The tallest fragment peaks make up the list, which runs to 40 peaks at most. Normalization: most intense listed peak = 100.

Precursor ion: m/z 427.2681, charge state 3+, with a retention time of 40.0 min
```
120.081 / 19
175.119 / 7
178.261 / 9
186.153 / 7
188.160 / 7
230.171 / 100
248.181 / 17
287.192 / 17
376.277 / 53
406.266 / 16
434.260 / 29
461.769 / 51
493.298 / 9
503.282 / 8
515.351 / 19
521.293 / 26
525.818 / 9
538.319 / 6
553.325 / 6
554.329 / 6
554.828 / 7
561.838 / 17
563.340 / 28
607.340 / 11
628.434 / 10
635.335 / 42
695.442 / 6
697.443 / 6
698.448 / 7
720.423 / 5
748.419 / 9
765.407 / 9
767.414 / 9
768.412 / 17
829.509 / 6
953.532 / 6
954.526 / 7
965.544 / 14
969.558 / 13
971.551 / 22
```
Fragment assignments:
ion	m/z
y1	376.277
b1	287.192
b2	434.260
b3	521.293
b4	635.335
b5	748.419
y2-NH3	515.351
y3-NH3	628.434
y5-NH3	829.509
b3-H2O	503.282
a2	406.266
a3	493.298
a4	607.340
a5	720.423
imm F	120.081
whole tag	230.171
Interpretation: [+229.1629]-GFSNLRK[+229.1629]
Match confidence: high
Modified residues: a TMT 6/10/11-plex tag on the N-terminus and a TMT 6/10/11-plex tag on K7
Precursor error: +0.8 ppm
Matched intensity: 57%
Bond coverage: 6 of 6
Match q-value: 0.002
Precursor neutral mass: 1278.782 Da
Order taken from the database: none

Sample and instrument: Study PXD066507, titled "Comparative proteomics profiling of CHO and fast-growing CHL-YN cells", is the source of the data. The material is from Cricetulus griseus. The sample: tmt channels: CHO-K1-IgG cells, CHL-YN-IgG cells, lung tissue (triplicates); fraction: 24. The sample was digested using trypsin. Mass spectrometer Orbitrap Fusion Lumos, fragmentation HCD.